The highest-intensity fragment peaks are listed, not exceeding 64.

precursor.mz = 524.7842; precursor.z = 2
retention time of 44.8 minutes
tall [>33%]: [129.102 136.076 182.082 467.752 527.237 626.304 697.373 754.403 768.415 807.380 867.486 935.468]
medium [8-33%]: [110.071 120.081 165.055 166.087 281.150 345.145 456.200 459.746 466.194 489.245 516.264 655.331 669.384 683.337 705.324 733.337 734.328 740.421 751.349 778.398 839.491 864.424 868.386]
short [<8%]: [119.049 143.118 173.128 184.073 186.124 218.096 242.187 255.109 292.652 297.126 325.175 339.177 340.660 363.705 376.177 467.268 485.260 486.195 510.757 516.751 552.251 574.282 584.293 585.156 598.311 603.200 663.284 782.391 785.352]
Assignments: y1 at 182.082; y2 at 281.150; y4 at 489.245; y7 at 807.380; y8 at 935.468; b2 at 242.187; b6 at 697.373; b7 at 768.415; b8 at 867.486; y6-NH3 at 733.337; a6 at 669.384; a7 at 740.421; a8 at 839.491; parent-NH3 2+ at 516.264; internal KG at 186.124; internal GNFH at 456.200; imm H at 110.071; imm F at 120.081; imm Y at 136.076
ID: IKGNFHAVY
Confidence in the match: 99%
Lower-ranked matches: nothing close
Modified residues: none; Chemical formula: C50H73N13O12; Calculated monoisotopic mass: 1047.5502 Da; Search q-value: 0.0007; Protein's organism: Homo sapiens; Measured neutral mass: 1047.554 Da; Stretches of unproven order: G3-F5

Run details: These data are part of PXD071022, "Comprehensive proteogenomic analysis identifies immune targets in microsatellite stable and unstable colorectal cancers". The sample was taken from Homo sapiens. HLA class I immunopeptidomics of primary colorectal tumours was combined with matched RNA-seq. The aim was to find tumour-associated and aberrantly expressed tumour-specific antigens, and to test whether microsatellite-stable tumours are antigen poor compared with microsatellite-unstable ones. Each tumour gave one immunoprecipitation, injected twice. These peptides were analyzed without prior protease digestion. The instrument was Orbitrap Ascend.